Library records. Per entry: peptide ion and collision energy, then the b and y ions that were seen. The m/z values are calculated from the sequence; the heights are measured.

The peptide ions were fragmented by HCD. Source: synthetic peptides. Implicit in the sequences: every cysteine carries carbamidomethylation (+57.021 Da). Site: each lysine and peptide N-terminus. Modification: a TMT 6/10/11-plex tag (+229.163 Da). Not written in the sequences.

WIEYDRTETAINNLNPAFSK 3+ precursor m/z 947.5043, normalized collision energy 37
376.276 68 y1
389.737 10 y5 2+
416.250 27 b1
463.308 45 y2
529.334 14 b2
546.787 3 b6 2+
610.376 51 y3
658.376 14 b3
661.833 10 b8 2+
681.413 24 y4
712.356 10 b9 2+
747.875 14 b10 2+
778.466 100 y5
804.417 10 b11 2+
821.440 4 b4
861.438 32 b12 2+
892.509 24 y6
918.460 56 b13 2+
936.466 20 b5
953.023 12 y15 2+
975.002 11 b14 2+
1005.593 4 y7
1032.023 24 b15 2+
1092.568 4 b6
1116.068 3 b17 2+
1156.590 3 y18 2+
1213.132 4 y19 2+

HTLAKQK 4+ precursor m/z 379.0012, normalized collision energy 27
184.118 4 b1 2+
234.642 10 b2 2+
291.184 7 b3 2+
326.703 4 b4 2+
337.223 7 b5 3+
367.229 19 b1
376.276 20 y1
379.910 1 b6 3+
431.300 42 y3 2+
466.818 100 y4 2+
468.277 19 b2
504.334 13 y2
505.332 8 b5 2+
523.360 19 y5 2+
573.884 4 y6 2+
581.361 2 b3

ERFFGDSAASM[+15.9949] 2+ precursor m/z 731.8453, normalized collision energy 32
166.053 27 y1
253.085 31 y2
324.122 5 y3
359.213 3 b1
433.740 1 b5 2+
491.253 100 b6 2+
515.314 4 b2
534.769 21 b7 2+
570.288 44 b8 2+
605.806 63 b9 2+
649.322 45 b10 2+
662.382 2 b3
809.451 2 b4
866.472 3 b5
981.499 27 b6
1068.531 9 b7
1139.568 18 b8
1210.605 22 b9
1297.637 6 b10

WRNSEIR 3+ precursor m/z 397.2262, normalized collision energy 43
175.119 100 y1
286.679 12 b2 2+
288.203 94 y2
343.700 7 b3 2+
387.216 12 b4 2+
387.714 8 y6 2+
416.250 20 b1
417.246 14 y3
451.738 14 b5 2+
504.278 18 y4
572.351 1 b2
618.321 19 y5

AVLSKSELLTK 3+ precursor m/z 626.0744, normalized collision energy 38
301.207 50 b1
376.276 51 y1
400.276 50 b2
477.323 61 y2
479.328 21 b5 2+
513.360 32 b3
522.845 15 b6 2+
587.366 100 b7 2+
590.407 41 y3
600.392 10 b4
638.916 10 y7 2+
643.908 50 b8 2+
682.432 35 y8 2+
700.450 45 b9 2+
703.492 32 y4
738.974 50 y9 2+
750.974 19 b10 2+
788.508 51 y10 2+
832.534 14 y5
919.566 27 y6
1173.724 8 b7

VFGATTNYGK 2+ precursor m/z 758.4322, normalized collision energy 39
329.239 100 b1
376.276 29 y1
433.297 55 y2
476.307 33 b2
533.328 34 b3
596.361 35 y3
604.366 31 b4
705.413 19 b5
710.403 24 y4
806.461 10 b6
811.451 24 y5
912.499 19 y6
920.504 19 b7
983.536 9 y7
1040.557 21 y8
1083.567 7 b8
1140.589 4 b9
1187.626 35 y9

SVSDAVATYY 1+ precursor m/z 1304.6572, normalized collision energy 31
317.202 13 b1
345.145 1 y2
416.271 14 b2
503.303 9 b3
618.330 100 b4
689.367 91 b5
788.435 85 b6
859.472 64 b7
960.520 32 b8
1123.583 8 b9

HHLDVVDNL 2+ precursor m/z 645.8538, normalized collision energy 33
132.102 1 y1
246.145 5 y2
361.172 3 y3
366.703 100 b4 2+
416.237 80 b5 2+
460.240 1 y4
465.772 19 b6 2+
504.288 16 b2
523.285 49 b7 2+
580.307 14 b8 2+
617.372 11 b3
732.399 16 b4
831.467 12 b5
930.536 6 b6
1045.563 6 b7

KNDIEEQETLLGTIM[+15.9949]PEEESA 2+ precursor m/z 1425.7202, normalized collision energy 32
177.087 4 y2
435.172 4 y4
564.215 2 y5
587.428 8 b1
661.268 100 y6
701.471 5 b2
808.303 26 y7
816.498 31 b3
829.954 48 b10 2+
886.496 54 b11 2+
915.006 29 b12 2+
921.387 2 y8
929.582 10 b4
965.530 32 b13 2+
1022.072 10 b14 2+
1058.625 13 b5
1079.456 7 y10
1095.590 32 b15 2+
1187.667 14 b6
1192.540 4 y11
1208.638 3 b17 2+
1273.159 5 b18 2+
1315.726 8 b7
1337.680 6 b19 2+
1381.196 2 b20 2+
1444.768 13 b8
1545.816 7 b9
1658.900 12 b10
1771.984 12 b11
1829.006 3 b12
1930.053 3 b13

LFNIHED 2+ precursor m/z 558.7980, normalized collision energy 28
263.087 4 y2
343.254 4 b1
400.146 28 y3
427.758 62 b5 2+
490.323 4 b2
492.279 55 b6 2+
513.230 2 y4
604.366 41 b3
717.450 100 b4
774.342 1 y6
854.509 10 b5